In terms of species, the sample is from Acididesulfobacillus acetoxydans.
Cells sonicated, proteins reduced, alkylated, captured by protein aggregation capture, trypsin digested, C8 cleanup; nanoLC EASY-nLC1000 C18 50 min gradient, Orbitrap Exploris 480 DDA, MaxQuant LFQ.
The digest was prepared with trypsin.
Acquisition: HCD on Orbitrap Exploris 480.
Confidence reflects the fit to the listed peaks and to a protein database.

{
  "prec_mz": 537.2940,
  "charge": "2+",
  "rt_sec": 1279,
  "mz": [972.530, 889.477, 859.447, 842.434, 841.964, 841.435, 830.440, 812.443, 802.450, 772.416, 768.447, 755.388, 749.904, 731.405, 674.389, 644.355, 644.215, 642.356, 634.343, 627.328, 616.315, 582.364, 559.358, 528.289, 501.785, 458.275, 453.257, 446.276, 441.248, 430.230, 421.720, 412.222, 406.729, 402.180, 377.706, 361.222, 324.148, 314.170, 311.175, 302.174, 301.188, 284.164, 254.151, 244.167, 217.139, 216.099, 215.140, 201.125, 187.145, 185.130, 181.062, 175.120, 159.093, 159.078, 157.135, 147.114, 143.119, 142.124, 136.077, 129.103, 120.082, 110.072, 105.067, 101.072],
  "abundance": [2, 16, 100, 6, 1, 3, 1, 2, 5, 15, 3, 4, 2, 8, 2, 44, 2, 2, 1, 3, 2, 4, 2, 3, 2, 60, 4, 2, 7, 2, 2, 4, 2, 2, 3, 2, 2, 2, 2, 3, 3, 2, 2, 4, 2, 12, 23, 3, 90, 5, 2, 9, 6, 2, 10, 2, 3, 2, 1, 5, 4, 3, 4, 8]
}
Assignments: y1 = 175.120 | y3 = 361.222 | y4 = 458.275 | y5 = 644.355 | y6 = 772.416 | y7 = 859.447 | y8 = 972.530 | b2 = 215.140 | b3 = 302.174 | b4 = 430.230 | b5 = 616.315 | y4-NH3 = 441.248 | y5-NH3 = 627.328 | y5-NH3²⁺ = 314.170 | y6-NH3 = 755.388 | y6-H2O²⁺ = 377.706 | y7-H2O = 841.435 | b3-H2O = 284.164 | b4-H2O = 412.222 | a2 = 187.145 | p-H2O²⁺ = 528.289 | int(LS) = 201.125 | int(SQ) = 216.099 | int(SQW) = 402.180 | imm Q = 101.072 | imm W = 159.093
Proposed sequence: TLSQWPSVR
Reliability: almost certain, 99%
Competing matches: none found
Chemical formula: C48H76N14O14
Calculated mass: 1072.5665 Da
Cleavages seen: 7 of 8
Source protein: Uridine kinase (DEACI_1401, A0A8S0VWP1)
Position in protein: 372-380
Measured neutral mass: 1072.573 Da
Likely co-fragmented peptide: ALSAGDISLAR/2 at m/z 537.30, with b2 = 185.130 | y4 = 446.276 | y5 = 559.358 | y6 = 674.389 | y7 = 731.405 | y8 = 802.450 | y9 = 889.477